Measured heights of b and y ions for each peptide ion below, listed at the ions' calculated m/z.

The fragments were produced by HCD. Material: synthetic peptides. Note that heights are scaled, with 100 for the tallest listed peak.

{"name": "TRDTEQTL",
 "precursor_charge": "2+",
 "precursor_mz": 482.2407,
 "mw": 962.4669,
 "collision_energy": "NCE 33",
 "mz": [132.102, 233.150, 237.619, 258.156, 302.140, 366.170, 373.183, 416.693, 474.231, 603.273, 731.332, 832.380],
 "intensity": [36, 41, 1, 6, 8, 3, 7, 5, 21, 100, 88, 19],
 "ann": ["y_1", "y_2", "b_4(2+)", "b_2", "b_5(2+)", "b_6(2+)", "b_3", "b_7(2+)", "b_4", "b_5", "b_6", "b_7"]}

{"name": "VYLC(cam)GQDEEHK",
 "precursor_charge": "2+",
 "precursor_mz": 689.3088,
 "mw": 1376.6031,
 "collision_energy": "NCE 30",
 "mz": [147.113, 263.139, 284.172, 376.223, 413.214, 421.686, 501.701, 536.254, 542.257, 558.243, 639.775, 657.284, 785.342, 842.364, 1002.395, 1115.479, 1231.505, 1278.542],
 "intensity": [6, 100, 15, 16, 6, 1, 39, 2, 8, 66, 34, 13, 6, 68, 92, 81, 3, 5],
 "ann": ["y_1", "b_2", "y_2", "b_3", "y_3", "y_7(2+)", "y_8(2+)", "b_4", "y_4", "y_9(2+)", "y_10(2+)", "y_5", "y_6", "y_7", "y_8", "y_9", "b_10", "y_10"]}

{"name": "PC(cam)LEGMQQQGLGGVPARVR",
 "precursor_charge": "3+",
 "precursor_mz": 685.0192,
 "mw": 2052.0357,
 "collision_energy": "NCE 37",
 "mz": [175.119, 258.091, 274.187, 299.693, 371.175, 406.248, 491.301, 500.217, 555.331, 557.239, 598.378, 619.360, 683.389, 688.279, 697.447, 748.909, 754.468, 777.420, 811.490, 841.941, 898.483, 924.574, 978.499, 981.595, 1109.654, 1237.712],
 "intensity": [36, 74, 5, 5, 16, 4, 9, 6, 7, 4, 17, 14, 16, 3, 3, 11, 5, 95, 12, 74, 100, 2, 89, 12, 6, 5],
 "ann": ["y_1", "b_2", "y_2", "y_5(2+)", "b_3", "y_8(2+)", "y_10(2+)", "b_4", "y_11(2+)", "b_5", "y_5", "y_12(2+)", "y_13(2+)", "b_6", "y_6", "y_14(2+)", "y_7", "y_15(2+)", "y_8", "y_16(2+)", "y_17(2+)", "y_9", "y_18(2+)", "y_10", "y_11", "y_12"]}

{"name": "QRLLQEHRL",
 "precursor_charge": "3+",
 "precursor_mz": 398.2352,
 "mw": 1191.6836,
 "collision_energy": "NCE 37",
 "mz": [132.102, 143.087, 199.629, 213.135, 285.167, 288.203, 398.251, 425.262, 511.335, 531.302, 532.820, 554.305, 639.394, 682.363, 768.436, 795.447],
 "intensity": [1, 4, 4, 20, 100, 29, 63, 81, 50, 2, 2, 34, 8, 23, 2, 5],
 "ann": ["y_1", "b_2(2+)", "b_3(2+)", "y_3(2+)", "b_2", "y_2", "b_3", "y_3", "b_4", "b_8(2+)", "y_8(2+)", "y_4", "b_5", "y_5", "b_6", "y_6"]}

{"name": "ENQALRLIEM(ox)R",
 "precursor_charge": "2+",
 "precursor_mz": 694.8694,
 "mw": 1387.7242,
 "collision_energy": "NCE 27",
 "mz": [175.119, 244.093, 322.154, 372.151, 443.188, 451.197, 473.779, 509.297, 534.296, 556.273, 564.281, 573.327, 607.814, 630.348, 677.365, 712.374, 825.458, 938.542, 1067.584, 1214.620],
 "intensity": [28, 4, 84, 5, 7, 6, 3, 2, 2, 3, 6, 4, 2, 74, 18, 8, 4, 13, 100, 12],
 "ann": ["y_1", "b_2", "y_2", "b_3", "b_4", "y_3", "y_7(2+)", "y_8(2+)", "b_9(2+)", "b_5", "y_4", "y_9(2+)", "b_10(2+)", "y_10(2+)", "y_5", "b_6", "b_7", "b_8", "b_9", "b_10"]}

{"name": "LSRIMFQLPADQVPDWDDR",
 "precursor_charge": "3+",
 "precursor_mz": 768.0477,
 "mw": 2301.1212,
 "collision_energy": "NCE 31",
 "mz": [175.119, 290.146, 357.224, 402.170, 405.173, 438.742, 470.309, 495.284, 543.810, 591.252, 601.349, 636.842, 657.291, 700.871, 706.279, 748.417, 750.406, 803.332, 876.476, 902.400, 949.485, 989.560, 1030.459, 1145.486, 1157.650, 1216.523, 1272.677, 1313.576, 1400.735, 1499.804],
 "intensity": [10, 21, 3, 19, 4, 4, 1, 3, 2, 24, 5, 2, 8, 4, 6, 6, 6, 100, 26, 10, 1, 47, 5, 6, 2, 4, 7, 15, 3, 4],
 "ann": ["y_1", "y_2", "b_3", "y_6(2+)", "y_3", "b_7(2+)", "b_4", "b_8(2+)", "b_9(2+)", "y_4", "b_5", "b_11(2+)", "y_11(2+)", "b_12(2+)", "y_5", "b_6", "b_13(2+)", "y_6", "b_7", "y_7", "b_16(2+)", "b_8", "y_8", "y_9", "b_10", "y_10", "b_11", "y_11", "b_12", "b_13"]}

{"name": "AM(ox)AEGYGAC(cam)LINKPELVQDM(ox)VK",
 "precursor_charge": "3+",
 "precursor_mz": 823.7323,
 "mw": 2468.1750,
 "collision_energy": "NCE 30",
 "mz": [147.113, 219.080, 246.181, 290.117, 393.217, 419.159, 476.181, 508.244, 537.779, 601.826, 636.302, 639.244, 658.848, 696.266, 715.390, 735.371, 767.303, 771.932, 848.455, 851.947, 887.466, 915.976, 917.447, 927.333, 977.497, 997.508, 1026.019, 1040.418, 1074.550, 1090.540, 1126.058, 1202.645, 1316.688, 1429.772, 1542.856],
 "intensity": [7, 100, 6, 46, 12, 12, 4, 8, 6, 4, 12, 3, 4, 1, 4, 10, 1, 4, 6, 9, 5, 25, 4, 1, 5, 8, 30, 1, 47, 13, 29, 6, 14, 6, 2],
 "ann": ["y_1", "b_2", "y_2", "b_3", "y_3", "b_4", "b_5", "y_4", "y_9(2+)", "y_10(2+)", "y_5", "b_6", "y_11(2+)", "b_7", "y_12(2+)", "y_6", "b_8", "y_13(2+)", "y_7", "y_14(2+)", "y_15(2+)", "y_16(2+)", "b_17(2+)", "b_9", "y_8", "y_17(2+)", "y_18(2+)", "b_10", "y_9", "y_19(2+)", "y_20(2+)", "y_10", "y_11", "y_12", "y_13"]}

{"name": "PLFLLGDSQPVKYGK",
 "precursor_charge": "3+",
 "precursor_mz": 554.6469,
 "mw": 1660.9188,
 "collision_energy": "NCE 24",
 "mz": [147.113, 204.134, 211.144, 346.211, 358.213, 367.198, 410.240, 453.756, 471.297, 495.293, 511.269, 539.780, 584.381, 594.361, 596.322, 641.402, 652.864, 691.414, 726.398, 729.903, 756.429, 758.414, 782.940, 819.472, 843.461, 906.504, 971.520, 1021.531, 1078.553, 1167.641, 1191.637],
 "intensity": [3, 4, 45, 23, 22, 6, 1, 16, 18, 5, 3, 37, 17, 3, 39, 3, 29, 49, 100, 1, 12, 1, 21, 1, 3, 3, 3, 1, 4, 1, 2],
 "ann": ["y_1", "y_2", "b_2", "y_6(2+)", "b_3", "y_3", "y_7(2+)", "y_8(2+)", "b_4", "y_4", "y_9(2+)", "y_10(2+)", "b_5", "y_5", "y_11(2+)", "b_6", "y_12(2+)", "y_6", "y_13(2+)", "b_13(2+)", "b_7", "b_14(2+)", "y_14(2+)", "y_7", "b_8", "y_8", "b_9", "y_9", "y_10", "b_11", "y_11"]}

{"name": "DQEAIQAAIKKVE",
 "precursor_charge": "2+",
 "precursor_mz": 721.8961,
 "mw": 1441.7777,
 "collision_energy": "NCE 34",
 "mz": [148.060, 244.093, 247.129, 373.135, 375.224, 379.742, 443.771, 444.173, 500.314, 503.319, 535.832, 557.257, 598.835, 600.353, 616.403, 648.370, 664.383, 685.315, 687.440, 756.352, 758.477, 827.389, 886.536, 940.473, 999.620, 1070.657, 1196.663, 1199.699],
 "intensity": [8, 100, 12, 74, 29, 1, 3, 69, 3, 32, 4, 11, 1, 5, 8, 8, 4, 2, 10, 5, 13, 5, 13, 2, 10, 8, 2, 5],
 "ann": ["y_1", "b_2", "y_2", "b_3", "y_3", "y_7(2+)", "y_8(2+)", "b_4", "y_9(2+)", "y_4", "y_10(2+)", "b_5", "b_11(2+)", "y_11(2+)", "y_5", "b_12(2+)", "y_12(2+)", "b_6", "y_6", "b_7", "y_7", "b_8", "y_8", "b_9", "y_9", "y_10", "b_11", "y_11"]}

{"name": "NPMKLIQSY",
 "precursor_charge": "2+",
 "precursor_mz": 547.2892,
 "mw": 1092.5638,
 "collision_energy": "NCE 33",
 "mz": [182.081, 212.103, 269.113, 343.143, 397.172, 471.238, 490.268, 510.256, 584.323, 697.407, 751.435, 825.465, 882.475, 912.497, 979.528],
 "intensity": [100, 9, 68, 11, 7, 6, 14, 3, 18, 10, 12, 5, 9, 2, 2],
 "ann": ["y_1", "b_2", "y_2", "b_3", "y_3", "b_4", "y_8(2+)", "y_4", "b_5", "b_6", "y_6", "b_7", "y_7", "b_8", "y_8"]}

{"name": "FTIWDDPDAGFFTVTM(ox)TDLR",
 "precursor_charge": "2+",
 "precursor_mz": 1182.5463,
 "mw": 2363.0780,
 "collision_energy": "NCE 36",
 "mz": [175.119, 249.123, 288.203, 403.230, 504.278, 548.287, 752.361, 952.477, 1099.545, 1586.752],
 "intensity": [23, 25, 100, 13, 10, 4, 17, 6, 12, 4],
 "ann": ["y_1", "b_2", "y_2", "y_3", "y_4", "b_4", "y_6", "y_8", "y_9", "y_14"]}

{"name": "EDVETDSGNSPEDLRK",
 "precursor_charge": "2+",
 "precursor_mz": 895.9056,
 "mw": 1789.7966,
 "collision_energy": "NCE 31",
 "mz": [147.113, 245.077, 303.214, 344.145, 416.298, 473.188, 531.325, 551.778, 574.235, 659.815, 689.262, 724.337, 757.420, 773.871, 831.384, 844.452, 958.495, 1015.517, 1034.391, 1102.549, 1217.576, 1318.623, 1447.666],
 "intensity": [6, 94, 26, 57, 94, 26, 19, 16, 9, 36, 13, 39, 100, 51, 8, 53, 23, 62, 14, 94, 55, 77, 35],
 "ann": ["y_1", "b_2", "y_2", "b_3", "y_3", "b_4", "y_4", "y_10(2+)", "b_5", "y_12(2+)", "b_6", "y_13(2+)", "y_6", "y_14(2+)", "y_15(2+)", "y_7", "y_8", "y_9", "b_10", "y_10", "y_11", "y_12", "y_13"]}